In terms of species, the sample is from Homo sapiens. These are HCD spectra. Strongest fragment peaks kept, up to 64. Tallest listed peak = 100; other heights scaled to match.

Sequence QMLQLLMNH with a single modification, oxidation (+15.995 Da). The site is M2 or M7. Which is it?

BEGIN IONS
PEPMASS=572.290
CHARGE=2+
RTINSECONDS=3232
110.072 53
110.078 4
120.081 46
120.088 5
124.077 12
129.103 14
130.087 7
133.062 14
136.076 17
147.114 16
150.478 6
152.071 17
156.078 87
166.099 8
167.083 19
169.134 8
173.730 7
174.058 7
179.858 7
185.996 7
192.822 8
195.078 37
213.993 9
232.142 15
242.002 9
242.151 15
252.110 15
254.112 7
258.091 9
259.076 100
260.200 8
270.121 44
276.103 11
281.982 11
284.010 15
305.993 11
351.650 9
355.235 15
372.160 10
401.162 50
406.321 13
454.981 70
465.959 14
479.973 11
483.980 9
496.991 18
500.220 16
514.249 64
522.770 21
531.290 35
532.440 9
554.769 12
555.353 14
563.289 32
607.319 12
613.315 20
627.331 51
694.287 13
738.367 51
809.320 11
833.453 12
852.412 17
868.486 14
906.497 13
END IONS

M2 accounts for y3 at 401.162, y4 at 514.249 and y5 at 627.331, which M7 cannot do. It sits on M2: QM[Oxidation]LQLLMNH.

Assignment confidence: 99%
Peak labels:
110.072: immonium H
156.078: y1
242.151: internal-LQ
252.110: y2-H2O
258.091: b2-H2O
259.076: b2-NH3
270.121: y2
276.103: b2
355.235: internal-LQL
372.160: b3-NH3
401.162: y3
500.220: b4-NH3
514.249: y4
563.289: precursor-H2O^2+
627.331: y5
738.367: y6-NH3